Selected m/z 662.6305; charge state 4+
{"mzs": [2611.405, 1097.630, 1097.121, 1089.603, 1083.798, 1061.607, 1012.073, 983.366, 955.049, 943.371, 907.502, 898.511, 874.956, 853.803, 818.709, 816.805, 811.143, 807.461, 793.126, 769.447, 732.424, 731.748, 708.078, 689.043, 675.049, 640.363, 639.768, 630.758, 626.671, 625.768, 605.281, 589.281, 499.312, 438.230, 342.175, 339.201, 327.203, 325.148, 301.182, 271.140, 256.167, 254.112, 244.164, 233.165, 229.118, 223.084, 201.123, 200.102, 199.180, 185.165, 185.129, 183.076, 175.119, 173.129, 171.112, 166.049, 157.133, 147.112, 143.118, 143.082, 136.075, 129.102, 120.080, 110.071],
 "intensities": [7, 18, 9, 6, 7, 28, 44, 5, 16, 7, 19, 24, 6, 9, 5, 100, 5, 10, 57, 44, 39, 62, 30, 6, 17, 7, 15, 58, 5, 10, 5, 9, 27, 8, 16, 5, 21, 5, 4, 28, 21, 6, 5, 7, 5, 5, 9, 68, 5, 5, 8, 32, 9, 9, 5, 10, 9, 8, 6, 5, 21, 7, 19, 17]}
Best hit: AQAALAVNISAARGLQDVLRTNLGPK - very likely, 90%
Chemical formula: C114H199N37O35
Monoisotopic mass: 2646.4929 Da
Backbone bonds with an ion: 12 of 25
From protein: T-complex protein 1 subunit zeta (CCT6A, P40227)
Position in protein: 16-41
Species: Homo sapiens
Order taken from the database: A1-Q2, S10-D17, V18-L23
Peak annotations: 816.805 = y24+++, 200.102 = b2, 731.748 = y21+++, 793.126 = y23+++, 1012.073 = y19++, 769.447 = y22+++, 183.076 = b2-NH3, 708.078 = y20+++, 271.140 = b3, 1061.607 = y20++, 499.312 = y9++, 898.511 = y17++, 327.203 = int(VNI), 256.167 = int(AAL), 1097.630 = y21++ isotope, 675.049 = y19+++, 342.175 = b4, 955.049 = y18++, 1097.121 = y21++, 157.133 = int(AL-CO), 173.129 = int(IS-CO), 201.123 = int(IS), 147.112 = y1, 185.129 = int(AL), 438.230 = b5-NH3, 129.102 = y1-H2O, 143.118 = int(AV-CO), 254.112 = b3-NH3, 143.082 = int(AA), 325.148 = b4-NH3, 244.164 = y2, 171.112 = int(AV), 301.182 = y3

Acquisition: The sample was obtained from Homo sapiens. For digestion, trypsin was used. Fragmented by HCD.